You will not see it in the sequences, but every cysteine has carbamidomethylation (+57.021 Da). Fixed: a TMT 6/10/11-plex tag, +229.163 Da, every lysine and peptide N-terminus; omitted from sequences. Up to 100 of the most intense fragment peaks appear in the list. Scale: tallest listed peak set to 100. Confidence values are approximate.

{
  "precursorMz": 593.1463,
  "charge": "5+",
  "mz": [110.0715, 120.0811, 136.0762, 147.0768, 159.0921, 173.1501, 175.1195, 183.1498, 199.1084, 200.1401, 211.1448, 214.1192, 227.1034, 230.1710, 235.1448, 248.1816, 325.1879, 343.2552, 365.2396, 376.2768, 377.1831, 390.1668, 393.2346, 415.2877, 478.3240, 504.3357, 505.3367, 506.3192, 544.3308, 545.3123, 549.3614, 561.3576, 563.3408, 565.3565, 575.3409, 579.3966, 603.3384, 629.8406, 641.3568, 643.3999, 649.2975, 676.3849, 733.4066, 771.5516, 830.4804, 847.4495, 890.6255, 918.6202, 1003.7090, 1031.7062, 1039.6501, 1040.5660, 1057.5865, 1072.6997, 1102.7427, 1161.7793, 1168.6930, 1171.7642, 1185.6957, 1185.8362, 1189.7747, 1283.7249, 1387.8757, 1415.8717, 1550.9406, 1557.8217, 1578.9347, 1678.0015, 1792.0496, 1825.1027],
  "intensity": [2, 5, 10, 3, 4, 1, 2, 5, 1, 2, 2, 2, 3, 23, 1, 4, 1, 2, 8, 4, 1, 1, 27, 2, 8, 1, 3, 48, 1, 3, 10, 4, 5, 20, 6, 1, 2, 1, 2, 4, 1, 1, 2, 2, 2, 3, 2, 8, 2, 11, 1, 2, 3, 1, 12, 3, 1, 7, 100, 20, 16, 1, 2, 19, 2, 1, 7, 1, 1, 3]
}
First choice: LKAFLASPEYVNLPINGN[+0.9840]GKQ
Confidence: 99%
Modifications: deamidation on N18
Molecular formula: C128[13C]12H224N29[15N]3O37
Mass error: +0.2 ppm
Intensity explained: 34%
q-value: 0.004
Protein match: Glutathione S-transferase P (GSTP1, P09211)
Residues: 190-210
Observed mass: 2960.695 Da
Residues the ladder does not order: K2-A3, P8-E9, P14-I15
Fragment matches: y1 at 147.0768, y2 at 504.3357, y3 at 561.3576, y4 at 676.3849, y5 at 733.4066, y6 at 847.4495, y8 at 1057.5865, b1 at 343.2552, b3 at 771.5516, b4 at 918.6202, b5 at 1031.7062, b6 at 1102.7427, b7 at 1189.7747, b9 at 1415.8717, b10 at 1578.9347, b11 at 1678.0015, b12 at 1792.0496, y3-NH3 at 544.3308, y8-NH3 at 1040.5660, b7-H2O at 1171.7642, a4 at 890.6255, a5 at 1003.7090, a7 at 1161.7793, a9 at 1387.8757, a10 at 1550.9406, NLP internal at 325.1879, YVN internal at 377.1831, PEY internal at 390.1668, immonium F at 120.0811, immonium Y at 136.0762, intact tag at 230.1710

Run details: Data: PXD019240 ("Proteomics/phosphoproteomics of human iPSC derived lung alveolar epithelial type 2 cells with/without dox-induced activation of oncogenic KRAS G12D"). Sample species: Homo sapiens. Protein digestion was performed with trypsin. The peptides were measured on Q Exactive HF-X. Fragment m/z values are singly charged equivalents where a charge could be assigned, and as recorded otherwise.